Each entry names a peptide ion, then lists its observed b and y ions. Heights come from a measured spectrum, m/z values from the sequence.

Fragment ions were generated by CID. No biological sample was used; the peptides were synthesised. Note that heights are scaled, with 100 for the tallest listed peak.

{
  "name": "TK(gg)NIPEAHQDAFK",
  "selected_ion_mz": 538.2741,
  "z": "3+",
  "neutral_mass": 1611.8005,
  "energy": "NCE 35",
  "masses": [183.113, 229.622, 240.626, 294.181, 334.690, 344.193, 365.218, 373.185, 399.211, 408.704, 434.730, 458.236, 473.225, 480.245, 503.259, 521.751, 567.289, 571.320, 578.293, 608.304, 624.802, 635.315, 660.321, 668.373, 733.855, 745.363, 756.384, 797.415, 816.400, 868.452, 945.442, 1042.495],
  "heights": [2, 2, 1, 4, 2, 18, 25, 17, 2, 41, 2, 10, 4, 11, 16, 100, 4, 21, 21, 19, 19, 46, 17, 10, 16, 13, 9, 16, 10, 8, 3, 22],
  "ann": ["y_3++", "b_3++", "y_4++", "y_2+", "b_5++", "b_2+", "y_3+", "y_6++", "b_6++", "y_7++", "b_7++", "b_3+", "y_8++", "y_4+", "b_8++", "y_9++", "b_9++", "b_4+", "y_10++", "y_5+", "b_10++", "y_11++", "b_11++", "b_5+", "b_12++", "y_6+", "y_12++", "b_6+", "y_7+", "b_7+", "y_8+", "y_9+"]
}

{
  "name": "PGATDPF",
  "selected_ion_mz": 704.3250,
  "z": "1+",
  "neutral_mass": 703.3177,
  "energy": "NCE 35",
  "masses": [226.119, 263.139, 327.166, 378.166, 442.193, 539.246],
  "heights": [2, 8, 5, 9, 100, 10],
  "ann": ["b_3+", "y_2+", "b_4+", "y_3+", "b_5+", "b_6+"]
}

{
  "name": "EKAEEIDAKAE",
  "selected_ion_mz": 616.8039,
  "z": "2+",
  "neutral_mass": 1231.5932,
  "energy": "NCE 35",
  "masses": [219.098, 258.145, 329.182, 443.711, 452.717, 458.225, 488.235, 507.759, 533.257, 543.277, 552.283, 587.267, 646.341, 700.351, 775.383, 815.378, 886.415, 904.426, 1014.510, 1085.547, 1103.558],
  "heights": [8, 4, 2, 3, 11, 7, 2, 39, 17, 100, 32, 6, 2, 7, 54, 5, 4, 8, 5, 3, 2],
  "ann": ["y_2+", "b_2+", "b_3+", "b_8++", "y_8++", "b_4+", "y_9++", "b_9++", "y_5+", "b_10++", "y_10++", "b_5+", "y_6+", "b_6+", "y_7+", "b_7+", "b_8+", "y_8+", "b_9+", "b_10+", "y_10+"]
}

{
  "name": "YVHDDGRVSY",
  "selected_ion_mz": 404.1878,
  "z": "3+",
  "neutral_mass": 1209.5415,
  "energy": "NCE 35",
  "masses": [182.081, 258.116, 263.139, 269.113, 291.156, 315.630, 344.140, 368.182, 422.191, 471.725, 474.712, 515.225, 524.283, 581.304, 630.252, 696.331, 811.358],
  "heights": [17, 6, 2, 8, 1, 5, 8, 1, 10, 20, 24, 100, 49, 5, 3, 3, 2],
  "ann": ["y_1+", "b_4++", "b_2+", "y_2+", "y_5++", "b_5++", "b_6++", "y_3+", "b_7++", "b_8++", "y_8++", "b_4+", "y_4+", "y_5+", "b_5+", "y_6+", "y_7+"]
}

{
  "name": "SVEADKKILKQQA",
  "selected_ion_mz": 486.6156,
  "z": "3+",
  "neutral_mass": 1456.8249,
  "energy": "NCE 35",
  "masses": [187.108, 316.150, 350.721, 387.187, 414.769, 436.248, 474.267, 478.816, 502.214, 536.330, 556.837, 571.848, 587.351, 620.867, 630.309, 636.370, 684.896, 685.904, 700.435, 758.404, 828.530],
  "heights": [8, 3, 3, 2, 3, 5, 7, 15, 4, 4, 1, 9, 7, 2, 1, 100, 3, 7, 3, 2, 1],
  "ann": ["b_2+", "b_3+", "y_6++", "b_4+", "y_7++", "b_8++", "y_4+", "y_8++", "b_5+", "y_9++", "b_10++", "y_10++", "y_5+", "b_11++", "b_6+", "y_11++", "b_12++", "y_12++", "y_6+", "b_7+", "y_7+"]
}

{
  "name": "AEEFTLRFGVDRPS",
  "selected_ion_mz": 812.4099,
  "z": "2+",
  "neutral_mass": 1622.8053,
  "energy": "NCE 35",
  "masses": [330.130, 359.204, 467.249, 474.231, 477.198, 523.791, 526.264, 573.299, 574.315, 578.246, 630.321, 633.312, 647.849, 691.330, 711.362, 712.370, 759.889, 776.891, 777.389, 847.431, 994.499, 1046.574, 1051.521, 1150.589, 1265.616, 1421.717],
  "heights": [2, 34, 1, 3, 2, 4, 2, 2, 3, 2, 10, 2, 37, 2, 61, 81, 9, 9, 21, 11, 4, 1, 4, 6, 100, 1],
  "ann": ["b_3+", "y_3+", "y_8++", "y_4+", "b_4+", "y_9++", "b_9++", "y_5+", "y_10++", "b_5+", "y_6+", "b_11++", "y_11++", "b_6+", "b_12++", "y_12++", "b_13++", "y_13++", "y_7+", "b_7+", "b_8+", "y_9+", "b_9+", "b_10+", "b_11+", "b_12+"]
}